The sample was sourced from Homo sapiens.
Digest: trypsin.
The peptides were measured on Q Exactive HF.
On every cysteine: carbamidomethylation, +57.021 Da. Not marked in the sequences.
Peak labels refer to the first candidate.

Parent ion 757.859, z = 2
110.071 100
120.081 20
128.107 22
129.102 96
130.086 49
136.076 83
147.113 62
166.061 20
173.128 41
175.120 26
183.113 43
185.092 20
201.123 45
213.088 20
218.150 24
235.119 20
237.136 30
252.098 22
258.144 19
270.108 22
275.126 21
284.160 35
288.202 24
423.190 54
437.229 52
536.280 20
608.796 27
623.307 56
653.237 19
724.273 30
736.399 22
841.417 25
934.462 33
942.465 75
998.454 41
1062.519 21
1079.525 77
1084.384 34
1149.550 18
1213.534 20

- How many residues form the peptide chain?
  13 amino acid residues.

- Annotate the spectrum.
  [(129.102, "y1-18"), (130.086, "y1-17"), (147.113, "y1"), (173.128, "a2"), (183.113, "b2-18"), (201.123, "b2"), (258.144, "y2-18"), (284.160, "b3-18"), (423.190, "y3"), (536.280, "y4"), (623.307, "y5"), (998.454, "y8"), (1062.519, "y9-64"), (1149.550, "y10-64"), (1213.534, "y10")]

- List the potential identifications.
  VTTSQDM[+15.9949]LSIM[+15.9949]EK - 99%

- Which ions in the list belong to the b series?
  b2.

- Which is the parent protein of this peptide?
  Plasma protease C1 inhibitor (SERPING1, P05155), residues 403 to 415.